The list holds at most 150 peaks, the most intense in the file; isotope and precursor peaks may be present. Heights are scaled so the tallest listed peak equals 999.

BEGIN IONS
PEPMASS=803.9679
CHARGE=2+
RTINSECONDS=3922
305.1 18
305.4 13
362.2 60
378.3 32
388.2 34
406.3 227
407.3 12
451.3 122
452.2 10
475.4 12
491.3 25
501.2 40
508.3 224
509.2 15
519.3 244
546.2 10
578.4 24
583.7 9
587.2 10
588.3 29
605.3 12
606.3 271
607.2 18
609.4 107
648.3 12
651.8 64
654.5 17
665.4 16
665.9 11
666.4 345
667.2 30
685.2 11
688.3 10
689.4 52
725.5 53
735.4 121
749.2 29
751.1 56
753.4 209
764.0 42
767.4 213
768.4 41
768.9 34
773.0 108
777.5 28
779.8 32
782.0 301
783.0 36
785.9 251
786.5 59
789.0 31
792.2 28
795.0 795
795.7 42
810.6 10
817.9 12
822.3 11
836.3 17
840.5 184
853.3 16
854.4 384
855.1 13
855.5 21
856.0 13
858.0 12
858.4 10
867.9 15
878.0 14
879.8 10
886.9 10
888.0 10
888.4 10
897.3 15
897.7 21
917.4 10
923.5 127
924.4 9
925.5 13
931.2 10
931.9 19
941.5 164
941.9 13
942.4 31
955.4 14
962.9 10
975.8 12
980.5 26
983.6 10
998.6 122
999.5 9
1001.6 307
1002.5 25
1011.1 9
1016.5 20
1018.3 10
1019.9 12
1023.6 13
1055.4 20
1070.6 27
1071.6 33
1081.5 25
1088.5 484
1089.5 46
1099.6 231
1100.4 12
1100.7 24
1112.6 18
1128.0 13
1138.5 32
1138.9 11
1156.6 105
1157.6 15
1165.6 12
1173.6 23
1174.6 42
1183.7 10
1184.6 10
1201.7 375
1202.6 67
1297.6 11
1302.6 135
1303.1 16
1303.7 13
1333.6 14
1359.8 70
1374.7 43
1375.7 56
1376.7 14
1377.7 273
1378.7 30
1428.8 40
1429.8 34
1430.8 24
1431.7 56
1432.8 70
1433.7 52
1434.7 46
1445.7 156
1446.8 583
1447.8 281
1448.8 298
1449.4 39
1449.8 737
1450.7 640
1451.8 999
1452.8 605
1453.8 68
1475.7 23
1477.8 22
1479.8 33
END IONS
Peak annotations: 378.3 = a1, 406.3 = b1, 407.3 = b1 isotope, 451.3 = y1, 452.2 = y1 isotope, 508.3 = y2, 509.2 = y2 isotope, 519.3 = b2, 578.4 = a3, 588.3 = b3-H2O, 606.3 = b3, 607.2 = b3 isotope, 609.4 = y3, 666.4 = y4, 725.5 = a4, 735.4 = b4-H2O, 753.4 = b4, 767.4 = y5, 768.4 = y5 isotope, 795.0 = precursor-H2O++, 840.5 = b5, 854.4 = y6, 923.5 = b6-H2O, 924.4 = b6-H2O isotope, 941.5 = b6, 980.5 = b7-H2O, 998.6 = b7, 999.5 = b7 isotope, 1001.6 = y7, 1002.5 = y7 isotope, 1070.6 = y8-H2O, 1081.5 = b8-H2O, 1088.5 = y8, 1089.5 = y8 isotope, 1099.6 = b8, 1138.5 = b9-H2O, 1156.6 = b9, 1157.6 = b9 isotope, 1201.7 = y9, 1202.6 = y9 isotope
Best match: [TMTpro]-TLSFSTGTGK[TMTpro]
Reliability: 99%
PTMs: a TMTpro tag on the N-terminus and a TMTpro tag on K10
Elemental formula: C59[13C]14H121N13[15N]4O22
Calculated monoisotopic mass: 1605.9223 Da
Precursor mass error: -0.7 ppm
Explained intensity: 43%
Bond coverage: 9 of 9
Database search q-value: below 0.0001
From protein: non-specific serine/threonine protein kinase (KY5_1593, A0A291Q4G6)
Protein positions: 487-496
Stretches of unproven order: none

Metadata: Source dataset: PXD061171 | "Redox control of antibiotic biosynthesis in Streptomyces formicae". Source species: Streptomyces formicae. Conditions of this sample: material: whole-cell biomass; medium: SFM agar; time: 5 days growth. Proteolysis was carried out with trypsin. MS2 spectra: CID, acquired on Orbitrap Eclipse. MS2 resolution: low (0.5 m/z tolerance).